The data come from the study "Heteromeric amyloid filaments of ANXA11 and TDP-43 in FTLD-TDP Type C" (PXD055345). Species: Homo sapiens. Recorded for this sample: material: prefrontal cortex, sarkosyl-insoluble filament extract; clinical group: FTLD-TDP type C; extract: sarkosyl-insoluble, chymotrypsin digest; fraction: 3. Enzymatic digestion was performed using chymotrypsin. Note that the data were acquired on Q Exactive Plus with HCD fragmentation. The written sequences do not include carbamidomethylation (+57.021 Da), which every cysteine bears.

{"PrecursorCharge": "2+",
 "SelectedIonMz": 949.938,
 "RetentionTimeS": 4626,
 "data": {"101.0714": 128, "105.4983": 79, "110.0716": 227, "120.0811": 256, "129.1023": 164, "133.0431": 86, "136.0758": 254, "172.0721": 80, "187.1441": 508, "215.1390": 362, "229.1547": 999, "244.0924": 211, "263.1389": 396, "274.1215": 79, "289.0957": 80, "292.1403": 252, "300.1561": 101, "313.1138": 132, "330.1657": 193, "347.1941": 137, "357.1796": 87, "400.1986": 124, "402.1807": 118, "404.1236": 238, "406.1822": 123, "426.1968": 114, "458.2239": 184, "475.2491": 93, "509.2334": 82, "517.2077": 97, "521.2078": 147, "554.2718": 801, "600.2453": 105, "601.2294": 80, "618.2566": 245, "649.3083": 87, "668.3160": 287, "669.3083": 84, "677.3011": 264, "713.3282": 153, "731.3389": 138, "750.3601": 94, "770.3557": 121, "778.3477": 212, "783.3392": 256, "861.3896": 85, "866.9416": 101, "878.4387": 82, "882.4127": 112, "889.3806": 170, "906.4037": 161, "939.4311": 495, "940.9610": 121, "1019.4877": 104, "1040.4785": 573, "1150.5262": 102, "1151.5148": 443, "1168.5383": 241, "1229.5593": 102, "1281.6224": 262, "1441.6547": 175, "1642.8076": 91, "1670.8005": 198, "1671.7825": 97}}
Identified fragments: [(263.1389, "y2+ +PF"), (400.1986, "y3+ +H"), (554.2718, "y5+ +PG"), (668.3160, "y6+ +N"), (783.3392, "y7+ +D"), (882.4127, "y8+ +V"), (939.4311, "y9+ +G"), (1040.4785, "y10+ +T"), (1168.5383, "y11+ +Q"), (1281.6224, "y12+ +I"), (1441.6547, "y13+ +C"), (215.1390, "b2+ +TL"), (330.1657, "b3+ +D"), (458.2239, "b4+ +Q"), (618.2566, "b5+ +C"), (731.3389, "b6+ +I"), (1150.5262, "y11-H2O+"), (1151.5148, "y11-NH3+"), (600.2453, "b5-H2O+"), (601.2294, "b5-NH3+"), (713.3282, "b6-H2O+"), (187.1441, "a2+"), (244.0924, "internal-DQ"), (274.1215, "internal-CI"), (289.0957, "internal-QC"), (292.1403, "internal-PGH"), (357.1796, "internal-LDQ"), (402.1807, "internal-QCI"), (404.1236, "internal-DQC"), (406.1822, "internal-NPGH"), (426.1968, "internal-VDNP"), (517.2077, "internal-LDQC"), (101.0714, "immonium Q"), (110.0716, "immonium H"), (120.0811, "immonium F"), (133.0431, "immonium C(cam)")]
Top candidate: TLDQCIQTGVDNPGHPF (near certain, 99%)
Formula: C81H123N23O28S | Bond coverage: 13 of 16 | Order taken from the database: T1-L2, P13-G14, P16-F17